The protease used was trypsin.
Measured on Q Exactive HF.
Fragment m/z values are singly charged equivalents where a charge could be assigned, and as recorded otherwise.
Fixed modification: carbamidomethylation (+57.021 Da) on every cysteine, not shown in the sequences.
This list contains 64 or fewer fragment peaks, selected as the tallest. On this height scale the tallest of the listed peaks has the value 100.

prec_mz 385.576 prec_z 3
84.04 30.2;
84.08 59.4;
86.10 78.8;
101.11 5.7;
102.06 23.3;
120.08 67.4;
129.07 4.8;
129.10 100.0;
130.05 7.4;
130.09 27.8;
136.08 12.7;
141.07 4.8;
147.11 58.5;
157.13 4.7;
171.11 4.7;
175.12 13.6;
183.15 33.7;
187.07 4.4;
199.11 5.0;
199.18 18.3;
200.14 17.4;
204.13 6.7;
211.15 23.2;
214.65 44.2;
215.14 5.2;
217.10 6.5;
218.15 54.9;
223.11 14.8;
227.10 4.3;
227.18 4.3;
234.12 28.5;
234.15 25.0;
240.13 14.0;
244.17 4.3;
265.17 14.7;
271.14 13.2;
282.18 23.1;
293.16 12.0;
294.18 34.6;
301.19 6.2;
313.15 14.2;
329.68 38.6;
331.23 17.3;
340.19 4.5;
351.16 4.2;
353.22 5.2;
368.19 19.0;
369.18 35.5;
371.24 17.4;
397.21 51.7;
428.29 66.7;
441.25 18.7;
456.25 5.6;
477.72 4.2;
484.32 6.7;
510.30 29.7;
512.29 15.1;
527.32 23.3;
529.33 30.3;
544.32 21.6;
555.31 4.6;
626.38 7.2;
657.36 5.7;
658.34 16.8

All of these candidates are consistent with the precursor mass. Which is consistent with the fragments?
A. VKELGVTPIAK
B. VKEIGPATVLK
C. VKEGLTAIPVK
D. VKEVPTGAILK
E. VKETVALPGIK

Answer: A (VKELGVTPIAK).

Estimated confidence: very high
Assigned peaks: 129.10 = y1-18, 86.10 = imm L/I, 428.29 = y4, 84.08 = imm K-17, 147.11 = y1, 218.15 = y2, 214.65 = y4(2+), 529.33 = y5, 84.04 = imm E-18, 510.30 = b5-17, 130.09 = y1-17, 527.32 = b5, 102.06 = imm E, 211.15 = b2-17, 282.18 = int(PIA), 200.14 = y2-18, 331.23 = y3, 265.17 = y5(2+), 626.38 = b6, 101.11 = imm K, 340.19 = b3-17